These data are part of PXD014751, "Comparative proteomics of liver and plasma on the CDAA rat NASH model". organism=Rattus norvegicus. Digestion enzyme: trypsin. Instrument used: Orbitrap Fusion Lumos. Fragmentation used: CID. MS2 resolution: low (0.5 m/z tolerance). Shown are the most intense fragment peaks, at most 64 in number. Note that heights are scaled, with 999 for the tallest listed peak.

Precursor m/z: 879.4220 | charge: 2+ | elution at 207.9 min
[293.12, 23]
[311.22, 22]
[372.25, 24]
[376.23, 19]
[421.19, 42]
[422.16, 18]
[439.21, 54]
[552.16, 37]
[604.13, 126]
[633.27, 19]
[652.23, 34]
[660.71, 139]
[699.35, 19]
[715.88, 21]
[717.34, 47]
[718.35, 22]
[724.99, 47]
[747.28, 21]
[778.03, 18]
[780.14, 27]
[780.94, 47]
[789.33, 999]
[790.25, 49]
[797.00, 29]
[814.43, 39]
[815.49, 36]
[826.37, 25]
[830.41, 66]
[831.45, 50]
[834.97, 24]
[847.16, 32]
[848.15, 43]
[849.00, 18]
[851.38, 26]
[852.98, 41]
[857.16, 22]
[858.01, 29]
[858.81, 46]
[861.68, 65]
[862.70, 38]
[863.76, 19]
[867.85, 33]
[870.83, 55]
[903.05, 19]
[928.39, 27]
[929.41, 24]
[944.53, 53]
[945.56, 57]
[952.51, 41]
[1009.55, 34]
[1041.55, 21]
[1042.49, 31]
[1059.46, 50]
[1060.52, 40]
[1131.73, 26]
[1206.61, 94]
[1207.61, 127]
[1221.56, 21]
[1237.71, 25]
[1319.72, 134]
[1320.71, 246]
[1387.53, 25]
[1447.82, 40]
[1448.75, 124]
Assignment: (tmt)-AAC(cam)GQLNDFLQEY
Reliability: firm, 99%
Modified residues: a TMT 6/10/11-plex tag on the N-terminus and carbamidomethylation on C3
Molecular formula: C74[13C]4H117N18[15N]O25S
Bond coverage: 8 of 12
Peptide ends: one end was not made by the enzyme
Annotation: y2-H2O at 293.12; y2 at 311.22; b2 at 372.25; y3-H2O at 421.19; y3 at 439.21; y4 at 552.16; b5 at 717.34; b5 M+1 at 718.35; y6 at 814.43; b6 at 830.41; y7 at 928.39; b7 at 944.53; b8-NH3 at 1042.49; b8 at 1059.46; b8 M+1 at 1060.52; b9 at 1206.61; b10 at 1319.72; b11 at 1447.82